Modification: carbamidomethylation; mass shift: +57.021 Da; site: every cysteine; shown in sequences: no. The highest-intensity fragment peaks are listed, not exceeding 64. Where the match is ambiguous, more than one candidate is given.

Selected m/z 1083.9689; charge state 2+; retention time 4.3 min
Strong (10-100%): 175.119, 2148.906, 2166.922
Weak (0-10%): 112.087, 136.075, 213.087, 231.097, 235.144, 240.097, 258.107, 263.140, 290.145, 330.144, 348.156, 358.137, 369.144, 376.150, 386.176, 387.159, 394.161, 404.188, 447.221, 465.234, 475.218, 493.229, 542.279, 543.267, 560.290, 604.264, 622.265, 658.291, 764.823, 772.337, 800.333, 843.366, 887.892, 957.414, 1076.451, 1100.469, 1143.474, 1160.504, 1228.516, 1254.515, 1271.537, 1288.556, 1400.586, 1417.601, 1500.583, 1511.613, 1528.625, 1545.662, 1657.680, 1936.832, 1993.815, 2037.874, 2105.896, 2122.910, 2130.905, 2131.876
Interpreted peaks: 175.119 is y1, 290.145 is y2, 404.188 is y3, 560.290 is y4, 1160.504 is y10, 1288.556 is y11, 1417.601 is y12, 1545.662 is y13, 1936.832 is y16, 2037.874 is y17, 231.097 is b2, 394.161 is b3, 493.229 is b4, 622.265 is b5, 386.176 is y3-H2O, 387.159 is y3-NH3, 542.279 is y4-H2O, 543.267 is y4-NH3, 658.291 is y5-NH3, 772.337 is y6-NH3, 843.366 is y7-NH3, 957.414 is y8-NH3, 1143.474 is y10-NH3, 1271.537 is y11-NH3, 1400.586 is y12-NH3, 1528.625 is y13-NH3, 764.823 is y13-NH3++, 1657.680 is y14-NH3, 213.087 is b2-H2O, 376.150 is b3-H2O, 475.218 is b4-H2O, 604.264 is b5-H2O, 465.234 is a4, 2166.922 is p, 112.087 is imm R-NH3, 136.075 is imm Y
Candidates:
  ETYVEQEQGENANDRNDR [firm]
Formula: C85H131N29O38; Precursor error: +1.0 ppm; Intensity explained: 73%; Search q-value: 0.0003; Neutral mass: 2165.923 Da; Residues whose order the peaks leave open: G9-D14

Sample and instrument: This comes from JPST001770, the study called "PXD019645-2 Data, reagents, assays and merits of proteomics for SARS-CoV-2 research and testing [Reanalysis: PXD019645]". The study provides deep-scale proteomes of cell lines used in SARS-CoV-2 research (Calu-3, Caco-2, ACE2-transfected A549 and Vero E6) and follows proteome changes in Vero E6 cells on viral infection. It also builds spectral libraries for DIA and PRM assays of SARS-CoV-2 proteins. The proteins were cleaved with trypsin. Spectrometer: Orbitrap Fusion Lumos.